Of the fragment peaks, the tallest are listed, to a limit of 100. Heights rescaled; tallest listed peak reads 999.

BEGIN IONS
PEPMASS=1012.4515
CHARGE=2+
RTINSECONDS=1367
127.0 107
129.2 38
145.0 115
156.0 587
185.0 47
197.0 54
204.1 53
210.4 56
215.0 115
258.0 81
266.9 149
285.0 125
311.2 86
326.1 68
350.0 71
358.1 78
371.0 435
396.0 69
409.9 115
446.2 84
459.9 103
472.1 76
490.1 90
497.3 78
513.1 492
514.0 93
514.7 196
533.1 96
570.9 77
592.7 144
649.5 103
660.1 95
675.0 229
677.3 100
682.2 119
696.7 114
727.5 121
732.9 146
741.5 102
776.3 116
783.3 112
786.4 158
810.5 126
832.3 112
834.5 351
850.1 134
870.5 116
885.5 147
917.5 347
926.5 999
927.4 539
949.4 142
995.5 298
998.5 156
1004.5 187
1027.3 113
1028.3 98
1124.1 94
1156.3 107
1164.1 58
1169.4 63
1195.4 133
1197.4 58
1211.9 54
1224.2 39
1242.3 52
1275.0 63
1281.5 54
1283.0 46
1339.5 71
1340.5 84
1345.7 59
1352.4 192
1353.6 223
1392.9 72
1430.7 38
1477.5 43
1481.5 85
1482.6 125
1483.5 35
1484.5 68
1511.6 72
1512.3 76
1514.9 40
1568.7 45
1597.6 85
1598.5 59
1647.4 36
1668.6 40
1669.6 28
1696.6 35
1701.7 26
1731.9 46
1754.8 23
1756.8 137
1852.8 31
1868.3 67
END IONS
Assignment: TAPSADEPVEKQEEPMEH
Conf.: 90%
Other candidates: none found
Mods: none | Precursor mass error: +2.2 ppm | Matched intensity: 34% | Cleavages seen: 10 of 17 | Measured neutral mass: 2022.888 Da | Residues the ladder does not order: T1-A2, A5-D6, P8-V9, K11-E14, P15-M16
Peak assignments: 145.0 (a2); 156.0 (y1); 266.9 (y2-18); 285.0 (y2); 513.1 (y4); 514.0 (y4 13C); 741.5 (y12^2); 834.5 (y14^2); 870.5 (b16^2); 917.5 (y16-18^2); 926.5 (y16^2); 1027.3 (y8); 1156.3 (y9); 1352.4 (y11); 1481.5 (y12); 1511.6 (b14); 1754.8 (y15)

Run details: This sample is of Xenopus laevis origin. The protein sample was treated with trypsin for digestion. Instrument and fragmentation method: Orbitrap Fusion, HCD. Fragment masses are of low resolution, good to about 0.5 m/z.